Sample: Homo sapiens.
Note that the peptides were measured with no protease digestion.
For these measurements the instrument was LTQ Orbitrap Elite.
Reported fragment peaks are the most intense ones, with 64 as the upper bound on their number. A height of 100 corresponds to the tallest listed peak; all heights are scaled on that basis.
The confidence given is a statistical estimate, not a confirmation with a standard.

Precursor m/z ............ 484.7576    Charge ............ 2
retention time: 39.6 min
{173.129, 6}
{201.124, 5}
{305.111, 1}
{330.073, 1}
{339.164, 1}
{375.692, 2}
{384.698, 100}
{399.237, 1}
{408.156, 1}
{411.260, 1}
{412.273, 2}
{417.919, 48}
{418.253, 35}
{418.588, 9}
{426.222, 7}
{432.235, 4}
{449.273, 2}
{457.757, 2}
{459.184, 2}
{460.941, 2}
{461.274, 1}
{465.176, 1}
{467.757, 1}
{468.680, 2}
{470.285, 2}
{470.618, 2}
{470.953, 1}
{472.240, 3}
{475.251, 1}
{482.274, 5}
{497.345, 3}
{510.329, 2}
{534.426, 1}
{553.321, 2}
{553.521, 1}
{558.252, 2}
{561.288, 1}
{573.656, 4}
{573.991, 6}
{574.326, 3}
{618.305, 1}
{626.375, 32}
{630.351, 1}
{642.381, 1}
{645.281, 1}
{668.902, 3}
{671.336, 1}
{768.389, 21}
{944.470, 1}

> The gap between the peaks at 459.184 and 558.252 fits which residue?
The peaks are 99.068 apart, matching valine (V) with residue mass 99.068.

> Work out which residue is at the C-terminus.
S = serine.

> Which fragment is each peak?
459.184 [y_4] | 558.252 [y_5] | 671.336 [y_6] | 768.389 [y_7] | 384.698 [y_7^2+] | 201.124 [b_2] | 411.260 [b_4] | 510.329 [b_5] | 432.235 [b_8^2+] | 375.692 [y_7-H2O^2+] | 173.129 [a_2]

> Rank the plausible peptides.
SLPLVDTHS (0.99)

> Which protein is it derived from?
Vimentin (VIM, P08670), residues 430 to 438.

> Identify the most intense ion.
The peak at m/z 384.698 is the ion y_7^2+, which here means the last 7 residues (PLVDTHS), charge 2+.

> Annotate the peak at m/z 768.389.
m/z: 768.389 | Ion: y_7 | Description: the last 7 residues (PLVDTHS), charge 1+

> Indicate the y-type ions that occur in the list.
y4, y5, y6 and y7.